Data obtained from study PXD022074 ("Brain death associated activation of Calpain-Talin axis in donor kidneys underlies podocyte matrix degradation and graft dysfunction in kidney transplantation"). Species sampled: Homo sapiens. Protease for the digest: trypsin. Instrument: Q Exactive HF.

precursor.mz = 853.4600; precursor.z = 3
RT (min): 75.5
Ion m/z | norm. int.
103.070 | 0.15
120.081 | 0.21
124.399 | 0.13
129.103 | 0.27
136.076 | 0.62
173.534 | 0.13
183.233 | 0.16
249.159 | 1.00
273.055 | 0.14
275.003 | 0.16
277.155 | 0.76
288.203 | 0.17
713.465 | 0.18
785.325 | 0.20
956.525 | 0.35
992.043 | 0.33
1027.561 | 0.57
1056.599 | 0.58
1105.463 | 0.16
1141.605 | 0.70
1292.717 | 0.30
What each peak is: 288.203 y2 +IR, 713.465 y6, 1056.599 y9 +VED, 1292.717 y11 +HV, 956.525 y17 2+, 992.043 y18 2+ +A, 1027.561 y19 2+ +A, 1141.605 y21 2+ +VE, 277.155 b2 +LY, 249.159 a2, 120.081 Imm-F, 136.076 Imm-Y
Call: LYVEAAFAGESKHVVEDLIAQIR, 90%
Elemental formula: C116H184N30O35; Intensity explained: 79%; Cleavages seen: 8 of 22; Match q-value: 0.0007; Taxon: Homo sapiens; Residues whose order the peaks leave open: L1-Y2, V3-E4, F7-K12, H13-V14, V15-D17, L18-Q21, I22-R23